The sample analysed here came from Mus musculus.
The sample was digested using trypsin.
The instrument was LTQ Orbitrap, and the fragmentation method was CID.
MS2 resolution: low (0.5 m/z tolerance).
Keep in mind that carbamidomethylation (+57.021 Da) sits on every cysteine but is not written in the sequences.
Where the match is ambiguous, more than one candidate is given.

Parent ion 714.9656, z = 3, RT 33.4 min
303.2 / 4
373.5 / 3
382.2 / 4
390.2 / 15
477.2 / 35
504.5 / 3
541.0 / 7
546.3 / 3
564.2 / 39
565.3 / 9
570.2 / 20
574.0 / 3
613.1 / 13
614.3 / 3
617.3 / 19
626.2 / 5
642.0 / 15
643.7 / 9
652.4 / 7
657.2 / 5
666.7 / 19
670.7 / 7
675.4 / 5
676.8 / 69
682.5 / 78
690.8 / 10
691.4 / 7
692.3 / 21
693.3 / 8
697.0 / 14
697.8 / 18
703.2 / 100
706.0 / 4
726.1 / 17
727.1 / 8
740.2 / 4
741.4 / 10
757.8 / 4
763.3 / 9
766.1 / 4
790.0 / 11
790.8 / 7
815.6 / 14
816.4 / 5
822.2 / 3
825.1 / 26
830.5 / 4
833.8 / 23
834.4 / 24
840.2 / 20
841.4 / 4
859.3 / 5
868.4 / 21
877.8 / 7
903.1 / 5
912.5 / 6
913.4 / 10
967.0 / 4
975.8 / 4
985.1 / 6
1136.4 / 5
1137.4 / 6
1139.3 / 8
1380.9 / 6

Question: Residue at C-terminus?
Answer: Arginine (R).

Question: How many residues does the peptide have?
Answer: Residues: 19.

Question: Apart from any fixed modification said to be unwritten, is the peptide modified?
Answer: Yes, the following: phosphorylation on S9.

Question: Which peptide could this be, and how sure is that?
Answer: LDGPTENIS[Phospho]EDEAQSSSQR
Match probability: 99%

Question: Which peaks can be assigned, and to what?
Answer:
prec-H3PO4^3	682.5
y5	564.2
y4	477.2
b15^2	833.8
y6	692.3
b16-H2O^2	868.4
b8	840.2
b11-H2O^2	617.3
b13^2	726.1
b12-H3PO4^2	642.0
y3	390.2
b14-H3PO4^2	741.4
b12^2	690.8
y5 M+1	565.3
y11-NH3^2 or y11-H2O^2	643.7
y7	763.3
y6 M+1	693.3
y11^2	652.4
b18^2	985.1
b11^2	626.2
y7^2	382.2
y14^2	830.5
y2	303.2
b8 M+1	841.4